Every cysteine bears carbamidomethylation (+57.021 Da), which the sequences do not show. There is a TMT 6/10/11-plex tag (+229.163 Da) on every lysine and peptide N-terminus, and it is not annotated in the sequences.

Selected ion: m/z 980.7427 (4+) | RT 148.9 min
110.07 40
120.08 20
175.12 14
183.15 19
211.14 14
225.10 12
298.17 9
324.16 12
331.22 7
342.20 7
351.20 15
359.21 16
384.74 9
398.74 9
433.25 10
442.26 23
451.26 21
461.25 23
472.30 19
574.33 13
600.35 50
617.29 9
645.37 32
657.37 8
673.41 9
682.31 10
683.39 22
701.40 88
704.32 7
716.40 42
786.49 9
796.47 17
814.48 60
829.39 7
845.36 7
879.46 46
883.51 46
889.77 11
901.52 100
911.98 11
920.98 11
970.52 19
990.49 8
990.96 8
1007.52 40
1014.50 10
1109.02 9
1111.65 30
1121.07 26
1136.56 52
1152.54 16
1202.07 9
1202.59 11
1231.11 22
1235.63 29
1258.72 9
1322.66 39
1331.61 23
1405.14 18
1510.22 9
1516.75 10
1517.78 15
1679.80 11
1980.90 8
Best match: ELQTISPLFSGDVSHVWDYGHSVEQYAALGGTAR - firm, 99%
Calculated mass: 3918.9380 Da; Source protein: Argininosuccinate lyase (ASL, A0ABI7XXS6); Protein positions: 412-445; Measured neutral mass: 3918.942 Da; Residues whose order the peaks leave open: P7-L8, S10-D12, W17-D18, G30-A33
What each peak is:
110.07 40 imm. H
120.08 20 imm. F
175.12 14 y1
183.15 19 internal PL-CO
211.14 14 internal PL
225.10 12 internal SH
298.17 9 internal ISP
324.16 12 internal VSH
331.22 7 a1
342.20 7 n/a
351.20 15 n/a
359.21 16 b1
384.74 9 n/a
398.74 9 n/a
433.25 10 n/a
442.26 23 n/a
451.26 21 n/a
461.25 23 y5
472.30 19 b2
574.33 13 y6
600.35 50 b3
617.29 9 internal PLFSGD
645.37 32 y7
657.37 8 n/a
673.41 9 a4
682.31 10 n/a
683.39 22 b4-H2O
701.40 88 b4
704.32 7 n/a
716.40 42 y8
786.49 9 a5
796.47 17 b5-H2O
814.48 60 b5
829.39 7 n/a
845.36 7 n/a
879.46 46 y9
883.51 46 b6-H2O
889.77 11 n/a
901.52 100 b6
911.98 11 b15-H2O(2+)
920.98 11 b15(2+)
970.52 19 b16(2+)
990.49 8 y10-NH3
990.96 8 y18(2+)
1007.52 40 y10
1014.50 10 b25(3+)
1109.02 9 y20(2+)
1111.65 30 b8
1121.07 26 b18(2+)
1136.56 52 y11
1152.54 16 y21(2+)
1202.07 9 y22(2+)
1202.59 11 n/a
1231.11 22 b20(2+)
1235.63 29 y12
1258.72 9 b9
1322.66 39 y13
1331.61 23 y25(2+)
1405.14 18 y26(2+)
1510.22 9 y28(2+)
1516.75 10 y15
1517.78 15 n/a
1679.80 11 y16
1980.90 8 y18

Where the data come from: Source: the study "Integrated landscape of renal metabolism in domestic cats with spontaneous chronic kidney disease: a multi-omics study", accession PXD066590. Taxon: Felis catus. Conditions of this sample: material: kidney cortex. The peptides come from proteins digested with trypsin. MS/MS acquired on Orbitrap Fusion Lumos.